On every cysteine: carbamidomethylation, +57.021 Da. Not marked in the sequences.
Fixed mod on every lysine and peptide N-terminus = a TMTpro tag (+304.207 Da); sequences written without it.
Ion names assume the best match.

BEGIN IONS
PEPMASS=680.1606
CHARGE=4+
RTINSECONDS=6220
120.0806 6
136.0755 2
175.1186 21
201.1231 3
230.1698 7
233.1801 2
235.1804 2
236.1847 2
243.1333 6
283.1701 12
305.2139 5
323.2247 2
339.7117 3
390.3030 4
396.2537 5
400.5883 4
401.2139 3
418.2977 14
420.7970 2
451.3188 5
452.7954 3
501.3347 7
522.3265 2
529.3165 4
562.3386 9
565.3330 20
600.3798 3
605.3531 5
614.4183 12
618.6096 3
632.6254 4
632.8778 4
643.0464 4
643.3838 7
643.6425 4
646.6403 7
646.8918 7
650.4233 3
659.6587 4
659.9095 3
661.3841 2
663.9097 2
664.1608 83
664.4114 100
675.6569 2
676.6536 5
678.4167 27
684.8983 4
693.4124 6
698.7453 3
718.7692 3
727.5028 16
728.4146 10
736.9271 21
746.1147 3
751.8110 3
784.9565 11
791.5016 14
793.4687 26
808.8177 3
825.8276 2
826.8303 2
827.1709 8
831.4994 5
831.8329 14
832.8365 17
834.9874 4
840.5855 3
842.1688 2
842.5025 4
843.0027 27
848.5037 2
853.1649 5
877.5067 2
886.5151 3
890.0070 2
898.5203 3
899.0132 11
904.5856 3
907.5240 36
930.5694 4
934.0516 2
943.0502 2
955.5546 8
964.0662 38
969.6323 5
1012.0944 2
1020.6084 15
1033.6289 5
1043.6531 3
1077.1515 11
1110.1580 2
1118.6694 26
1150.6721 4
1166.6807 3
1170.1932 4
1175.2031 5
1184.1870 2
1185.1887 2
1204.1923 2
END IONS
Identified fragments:
  175.1186 y1+
  401.2139 y3+
  930.5694 y5+
  1043.6531 y6+
  522.3265 y6++
  600.3798 y7++
  400.5883 y7+++
  693.4124 y9++
  736.9271 y10++
  793.4687 y11++
  529.3165 y11+++
  843.0027 y12++
  562.3386 y12+++
  907.5240 y13++
  605.3531 y13+++
  964.0662 y14++
  643.0464 y14+++
  1020.6084 y15++
  1077.1515 y16++
  1150.6721 y17++
  418.2977 b1+
  565.3330 b2+
  678.4167 b3+
  791.5016 b4+
  904.5856 b5+
  1033.6289 b6+
  848.5037 b17+++
  684.8983 y9-NH3++
  728.4146 y10-NH3++
  784.9565 y11-NH3++
  898.5203 y13-H2O++
  899.0132 y13-NH3++
  955.5546 y14-NH3++
  1012.0944 y15-NH3++
  1118.6694 y17-CH4SO++
  501.3347 b2-CH4SO+
  614.4183 b3-CH4SO+
  727.5028 b4-CH4SO+
  840.5855 b5-CH4SO+
  969.6323 b6-CH4SO+
  934.0516 b14-H2O++
  390.3030 a1+
  650.4233 a3+
  664.1608 p-CH4SO++++
  675.6569 p-H2O++++
  201.1231 int(IS)
  243.1333 int(LE)
  305.2139 cleaved tag
  643.3838 y14+++ iso1
  664.4114 p-CH4SO++++ iso1
Top candidate: LM[+15.9949]LLLEVISGERLPKPER [almost certain, 99%]
Molecular formula: C110[13C]14H215N27[15N]4O33S | Monoisotopic mass: 2716.6170 Da | Error: -1.4 ppm | Bond coverage: 14 of 17 | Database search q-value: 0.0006 | Species: Homo sapiens | Residues the ladder does not order: G10-E11, P14-K15, P16-E17

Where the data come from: Sample: Homo sapiens. Proteolytic enzyme: trypsin. MS instrument: Orbitrap Exploris 480 | fragmentation: HCD.